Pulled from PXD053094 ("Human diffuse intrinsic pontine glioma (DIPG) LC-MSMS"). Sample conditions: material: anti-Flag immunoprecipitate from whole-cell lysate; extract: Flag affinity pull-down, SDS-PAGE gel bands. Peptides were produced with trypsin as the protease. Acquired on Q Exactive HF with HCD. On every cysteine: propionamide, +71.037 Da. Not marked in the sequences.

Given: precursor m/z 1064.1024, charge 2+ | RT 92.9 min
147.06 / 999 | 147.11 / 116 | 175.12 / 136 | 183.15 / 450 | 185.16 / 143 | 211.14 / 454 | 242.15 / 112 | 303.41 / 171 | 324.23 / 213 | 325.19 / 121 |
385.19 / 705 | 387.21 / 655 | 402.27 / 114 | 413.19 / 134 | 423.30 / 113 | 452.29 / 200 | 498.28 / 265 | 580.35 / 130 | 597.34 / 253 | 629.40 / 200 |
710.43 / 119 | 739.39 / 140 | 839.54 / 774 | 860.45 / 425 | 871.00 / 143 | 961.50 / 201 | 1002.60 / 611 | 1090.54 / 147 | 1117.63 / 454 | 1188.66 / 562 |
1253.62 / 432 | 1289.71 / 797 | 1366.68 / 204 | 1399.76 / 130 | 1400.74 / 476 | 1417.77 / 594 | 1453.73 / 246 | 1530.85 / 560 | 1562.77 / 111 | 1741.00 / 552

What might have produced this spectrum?
VLCPIIQTADYPINLAAIK
Confidence in the match: confident

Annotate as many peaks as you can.
147.11,y1
183.15,int(PI-CO)
185.16,a2
211.14,int(PI)
242.15,int(IQ)
324.23,int(PII)
325.19,int(PIN)
385.19,int(LCP)
387.21,b3
402.27,y4
452.29,int(PIIQ)
580.35,int(PINLAA)
597.34,b5
629.40,y6
710.43,b6
839.54,y8
871.00,y16 2+
1002.60,y9
1117.63,y10
1188.66,y11
1289.71,y12
1399.76,y13-H2O
1400.74,y13-NH3
1417.77,y13
1530.85,y14
1741.00,y16

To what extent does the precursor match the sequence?
theoretical_mz=1064.0978; error=+4.4 ppm.